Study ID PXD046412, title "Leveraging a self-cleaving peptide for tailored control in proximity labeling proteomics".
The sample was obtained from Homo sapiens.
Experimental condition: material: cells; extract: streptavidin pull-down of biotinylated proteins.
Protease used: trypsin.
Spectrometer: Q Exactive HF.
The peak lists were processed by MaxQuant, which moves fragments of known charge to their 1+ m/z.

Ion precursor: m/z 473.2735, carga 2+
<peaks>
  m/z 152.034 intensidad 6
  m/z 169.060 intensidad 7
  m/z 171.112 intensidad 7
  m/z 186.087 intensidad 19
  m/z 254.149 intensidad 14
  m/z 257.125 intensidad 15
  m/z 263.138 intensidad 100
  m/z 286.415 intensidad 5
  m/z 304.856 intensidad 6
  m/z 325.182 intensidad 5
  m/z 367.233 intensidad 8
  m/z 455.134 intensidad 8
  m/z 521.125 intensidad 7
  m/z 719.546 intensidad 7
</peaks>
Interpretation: GQAVTLLPF
Confidence: 65%
Alternatives: nothing close
Peaks accounted for: 263.138 = y(2), 186.087 = b(2), 257.125 = b(3), 169.060 = b(2)-NH3, 171.112 = int. AV